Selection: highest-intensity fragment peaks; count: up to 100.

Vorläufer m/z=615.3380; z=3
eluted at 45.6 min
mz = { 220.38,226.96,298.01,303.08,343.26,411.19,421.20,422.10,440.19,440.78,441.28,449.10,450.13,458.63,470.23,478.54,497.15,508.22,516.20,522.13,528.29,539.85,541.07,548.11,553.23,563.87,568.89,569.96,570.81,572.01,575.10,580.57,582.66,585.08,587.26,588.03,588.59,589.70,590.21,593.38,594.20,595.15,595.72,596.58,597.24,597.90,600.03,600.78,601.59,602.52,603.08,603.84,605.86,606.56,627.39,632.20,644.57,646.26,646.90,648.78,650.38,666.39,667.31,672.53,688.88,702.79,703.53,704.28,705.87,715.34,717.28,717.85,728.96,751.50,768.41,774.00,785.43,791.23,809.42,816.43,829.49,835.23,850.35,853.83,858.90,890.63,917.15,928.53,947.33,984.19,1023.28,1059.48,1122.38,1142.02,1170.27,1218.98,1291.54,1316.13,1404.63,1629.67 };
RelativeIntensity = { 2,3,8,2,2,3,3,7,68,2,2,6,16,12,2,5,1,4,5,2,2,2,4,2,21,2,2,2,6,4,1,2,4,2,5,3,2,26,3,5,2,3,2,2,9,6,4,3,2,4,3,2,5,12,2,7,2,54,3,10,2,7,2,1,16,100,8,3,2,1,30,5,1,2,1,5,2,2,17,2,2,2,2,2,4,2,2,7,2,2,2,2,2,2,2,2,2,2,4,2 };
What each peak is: nothing assigned
Likeliest peptide: no peptide assigned
Observed mass: 1842.992 Da

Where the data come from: The sample was prepared from Homo sapiens. Proteins were subjected to digestion with trypsin. The instrument was LTQ Orbitrap Velos. Fragment m/z values are accurate only to about 0.5.